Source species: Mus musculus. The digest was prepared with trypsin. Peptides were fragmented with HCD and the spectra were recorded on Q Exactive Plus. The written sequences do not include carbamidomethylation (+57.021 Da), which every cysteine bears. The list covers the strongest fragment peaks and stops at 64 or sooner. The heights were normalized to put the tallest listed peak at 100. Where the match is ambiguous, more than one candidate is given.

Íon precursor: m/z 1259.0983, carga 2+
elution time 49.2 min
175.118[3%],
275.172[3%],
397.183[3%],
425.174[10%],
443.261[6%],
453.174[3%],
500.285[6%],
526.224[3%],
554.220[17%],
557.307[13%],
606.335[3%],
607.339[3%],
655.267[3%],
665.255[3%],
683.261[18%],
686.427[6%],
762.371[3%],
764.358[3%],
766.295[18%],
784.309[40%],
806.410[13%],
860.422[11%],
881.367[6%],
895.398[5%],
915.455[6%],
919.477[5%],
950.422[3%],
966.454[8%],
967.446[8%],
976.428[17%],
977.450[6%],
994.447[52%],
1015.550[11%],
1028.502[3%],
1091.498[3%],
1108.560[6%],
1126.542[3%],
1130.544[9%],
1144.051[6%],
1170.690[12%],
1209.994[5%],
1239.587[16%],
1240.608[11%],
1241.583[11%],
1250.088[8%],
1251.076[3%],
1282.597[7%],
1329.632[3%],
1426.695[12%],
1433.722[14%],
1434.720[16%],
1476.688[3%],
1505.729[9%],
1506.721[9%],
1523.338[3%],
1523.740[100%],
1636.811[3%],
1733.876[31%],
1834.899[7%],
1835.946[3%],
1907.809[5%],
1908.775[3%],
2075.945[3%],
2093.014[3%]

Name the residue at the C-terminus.
It is lysine (K).

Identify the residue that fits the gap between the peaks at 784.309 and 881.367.
The gap is 97.058, which matches proline (P), residue mass 97.053.

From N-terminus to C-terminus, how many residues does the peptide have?
Peptide length = 25 residues.

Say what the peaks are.
y3 (275.172) | a4 (397.183) | b4 (425.174) | y5 (443.261) | internal EGHE (453.174) | y6 (500.285) | a5 (526.224) | b5 (554.220) | y7 (557.307) | a6 (655.267) | b6-H2O (665.255) | b6 (683.261) | y16 2+ (762.371) | b7-H2O (766.295) | b7 (784.309) | b8 (881.367) | y10 (915.455) | a9 (966.454) | b9-H2O (976.428) | b9 (994.447) | b10 (1091.498) | y12 (1130.544) | y23 2+ (1144.051) | y13-H2O (1240.608) | b12-H2O (1241.583) | precursor-H2O 2+ (1250.088) | y14 (1329.632) | y15 (1426.695) | y16-H2O (1505.729) | y16-NH3 (1506.721) | y16 (1523.740) | y17 (1636.811) | y18 (1733.876) | y19 (1834.899) | y21 (2093.014)

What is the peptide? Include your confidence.
TEGHEETPLPPAQSQTQEGGPAAGK
Match probability: 99%

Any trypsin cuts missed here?
No site was missed.

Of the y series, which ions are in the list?
y3, y5, y6, y7, y10, y12, y14, y15, y16, y17, y18, y19, y21 and y23.

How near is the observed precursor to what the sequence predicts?
Compared with the calculated m/z (1259.0962), the error amounts to +1.6 ppm.

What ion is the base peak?
The peak at m/z 1523.740 is the ion y16, which here means the last 16 residues (PPAQSQTQEGGPAAGK), charge 1+.